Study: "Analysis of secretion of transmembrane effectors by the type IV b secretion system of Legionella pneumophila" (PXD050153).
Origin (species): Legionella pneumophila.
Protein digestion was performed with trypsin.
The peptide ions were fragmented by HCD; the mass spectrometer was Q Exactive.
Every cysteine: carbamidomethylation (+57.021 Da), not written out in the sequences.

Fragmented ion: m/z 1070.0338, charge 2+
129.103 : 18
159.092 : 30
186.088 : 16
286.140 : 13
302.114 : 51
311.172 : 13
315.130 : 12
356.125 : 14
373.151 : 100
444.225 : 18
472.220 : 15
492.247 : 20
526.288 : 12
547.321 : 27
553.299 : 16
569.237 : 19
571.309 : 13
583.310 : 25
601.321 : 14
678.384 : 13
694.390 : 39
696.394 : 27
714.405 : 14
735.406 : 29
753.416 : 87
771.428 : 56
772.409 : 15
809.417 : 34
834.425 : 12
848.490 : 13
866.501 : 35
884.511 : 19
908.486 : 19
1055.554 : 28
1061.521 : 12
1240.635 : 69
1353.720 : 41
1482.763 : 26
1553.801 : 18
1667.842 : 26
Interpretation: WDAVNAELGQFVDFSANKK
How sure: near certain
Mods: none
Calculated mass: 2138.0433 Da
Bond coverage: 12 of 18
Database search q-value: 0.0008
Measured neutral mass: 2138.053 Da
Ions assigned:
129.103 : 18 = y1-18
159.092 : 30 = Imm-W
186.088 : 16 = int(NA)
286.140 : 13 = int(DAV)
302.114 : 51 = b2
311.172 : 13 = none
315.130 : 12 = int(NAE)
356.125 : 14 = none
373.151 : 100 = b3
444.225 : 18 = a4
472.220 : 15 = b4
492.247 : 20 = none
526.288 : 12 = none
547.321 : 27 = y5
553.299 : 16 = none
569.237 : 19 = b5-17
571.309 : 13 = none
583.310 : 25 = y10-18^2
601.321 : 14 = none
678.384 : 13 = none
694.390 : 39 = y6
696.394 : 27 = none
714.405 : 14 = none
735.406 : 29 = none
753.416 : 87 = none
771.428 : 56 = none
772.409 : 15 = none
809.417 : 34 = y7
834.425 : 12 = y15^2
848.490 : 13 = none
866.501 : 35 = none
884.511 : 19 = none
908.486 : 19 = y8
1055.554 : 28 = y9
1061.521 : 12 = p-17^2
1240.635 : 69 = y11
1353.720 : 41 = y12
1482.763 : 26 = y13
1553.801 : 18 = y14
1667.842 : 26 = y15